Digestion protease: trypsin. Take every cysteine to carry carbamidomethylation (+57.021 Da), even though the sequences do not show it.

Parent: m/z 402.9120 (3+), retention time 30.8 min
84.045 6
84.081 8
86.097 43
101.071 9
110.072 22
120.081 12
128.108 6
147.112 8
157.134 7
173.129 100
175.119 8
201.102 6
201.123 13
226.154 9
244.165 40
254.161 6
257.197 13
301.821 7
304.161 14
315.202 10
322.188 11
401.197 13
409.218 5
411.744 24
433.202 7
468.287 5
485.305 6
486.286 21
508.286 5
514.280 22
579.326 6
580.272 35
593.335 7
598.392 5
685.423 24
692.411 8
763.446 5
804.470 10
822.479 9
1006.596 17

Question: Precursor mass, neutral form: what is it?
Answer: First m/z − 1.00728, then × 3: 1205.714 Da.

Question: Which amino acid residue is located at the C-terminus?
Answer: Lysine, symbol K.

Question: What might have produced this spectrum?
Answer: {"TVALHSLAVAPK": 0.99}

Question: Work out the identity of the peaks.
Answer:
| m/z | ion |
|---|---|
| 173.129 | a2 |
| 86.097 | immonium L/I |
| 244.165 | y2 |
| 411.744 | y8++ |
| 685.423 | y7 |
| 110.072 | immonium H |
| 1006.596 | y10 |
| 201.123 | b2 |
| 322.188 | internal ALH |
| 804.470 | y8-H2O |
| 315.202 | y3 |
| 822.479 | y8 |
| 226.154 | y2-H2O |
| 84.081 | immonium K-NH3 |
| 147.112 | y1 |
| 485.305 | y5 |
| 409.218 | internal ALHS |
| 468.287 | y9++ |
| 598.392 | y6 |